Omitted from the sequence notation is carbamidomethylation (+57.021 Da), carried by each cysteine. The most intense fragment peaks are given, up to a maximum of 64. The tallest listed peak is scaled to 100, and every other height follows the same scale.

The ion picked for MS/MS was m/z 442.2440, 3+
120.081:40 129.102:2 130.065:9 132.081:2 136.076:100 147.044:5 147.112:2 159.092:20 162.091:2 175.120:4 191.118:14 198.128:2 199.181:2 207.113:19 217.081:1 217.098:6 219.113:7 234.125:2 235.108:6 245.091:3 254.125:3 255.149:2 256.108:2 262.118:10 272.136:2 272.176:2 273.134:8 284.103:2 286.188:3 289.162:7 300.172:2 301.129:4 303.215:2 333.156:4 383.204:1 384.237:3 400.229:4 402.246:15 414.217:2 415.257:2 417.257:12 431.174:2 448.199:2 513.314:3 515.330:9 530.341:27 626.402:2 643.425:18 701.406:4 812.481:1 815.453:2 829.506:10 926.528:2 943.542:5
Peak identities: y(1) = 147.112 | y(2) = 303.215 | y(3) = 417.257 | y(4) = 530.341 | y(5) = 643.425 | y(6) = 829.506 | y(6)^2 = 415.257 | y(7) = 943.542 | b(2) = 235.108 | y(1)-H2O = 129.102 | y(2)-NH3 = 286.188 | y(3)-NH3 = 400.229 | y(4)-NH3 = 513.314 | y(5)-NH3 = 626.402 | y(6)-NH3 = 812.481 | y(7)-NH3 = 926.528 | b(2)-H2O = 217.098 | a(2) = 207.113 | internal AF-CO = 191.118 | internal AF = 219.113 | internal FN-CO = 234.125 | internal FN = 262.118 | internal WL-CO = 272.176 | internal NW-CO = 273.134 | internal WL = 300.172 | internal NW = 301.129 | internal AFN = 333.156 | internal INR = 384.237 | internal NWL = 414.217 | internal FNW = 448.199 | imm(F) = 120.081 | imm(Y) = 136.076 | imm(W) = 159.092
Likeliest peptide: YAFNWLINRK - very high, 99%
Mods: none
Elemental formula: C64H93N17O14
Precursor error: +1.0 ppm
Explained intensity: 81%
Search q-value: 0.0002
From protein: Lipoprotein, putative (TDE_1072, Q73NT0)
Position in protein: 131-140
Observed mass: 1323.710 Da

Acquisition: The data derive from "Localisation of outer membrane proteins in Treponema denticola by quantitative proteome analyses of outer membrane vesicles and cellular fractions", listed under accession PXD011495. The sample originates from Treponema denticola ATCC 35405. Sample conditions: strain: ATCC 35405. The sample was digested using trypsin. Mass spectrometer used: Q Exactive.